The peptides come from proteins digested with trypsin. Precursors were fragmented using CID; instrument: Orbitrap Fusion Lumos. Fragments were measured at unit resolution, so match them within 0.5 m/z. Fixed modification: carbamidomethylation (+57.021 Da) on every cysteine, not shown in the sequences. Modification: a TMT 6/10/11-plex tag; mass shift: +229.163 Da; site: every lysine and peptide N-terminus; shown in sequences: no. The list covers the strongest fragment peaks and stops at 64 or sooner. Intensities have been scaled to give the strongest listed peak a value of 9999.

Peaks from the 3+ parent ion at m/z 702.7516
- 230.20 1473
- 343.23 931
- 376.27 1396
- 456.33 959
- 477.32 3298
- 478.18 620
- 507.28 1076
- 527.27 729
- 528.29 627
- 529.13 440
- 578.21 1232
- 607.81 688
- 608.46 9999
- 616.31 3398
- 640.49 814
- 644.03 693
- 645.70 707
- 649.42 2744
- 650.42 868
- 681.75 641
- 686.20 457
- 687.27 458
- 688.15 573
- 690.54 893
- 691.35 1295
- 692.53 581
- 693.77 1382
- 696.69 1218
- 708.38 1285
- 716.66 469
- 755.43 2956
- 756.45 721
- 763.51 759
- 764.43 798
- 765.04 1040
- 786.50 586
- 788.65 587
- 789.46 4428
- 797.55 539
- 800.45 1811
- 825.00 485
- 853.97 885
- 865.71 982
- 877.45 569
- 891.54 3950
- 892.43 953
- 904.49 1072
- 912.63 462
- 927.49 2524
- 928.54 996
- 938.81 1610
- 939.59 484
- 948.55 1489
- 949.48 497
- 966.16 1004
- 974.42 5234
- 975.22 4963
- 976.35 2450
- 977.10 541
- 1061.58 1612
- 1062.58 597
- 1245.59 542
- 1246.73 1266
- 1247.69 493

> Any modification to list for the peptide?
No modification to report.

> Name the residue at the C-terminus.
K, lysine.

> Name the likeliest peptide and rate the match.
GILTKEDAELAMK
Estimated confidence: firm, 99%

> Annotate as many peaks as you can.
376.27 [y1], 507.28 [y2], 578.21 [y3], 691.35 [y4], 891.54 [y6], 797.55 [y10++], 853.97 [y11++], 608.46 [b7++], 644.03 [b8++], 708.38 [b9++], 765.04 [b10++], 800.45 [b11++], 696.69 [precursor-H2O+++], 692.53 [y4 isotope], 892.43 [y6 isotope]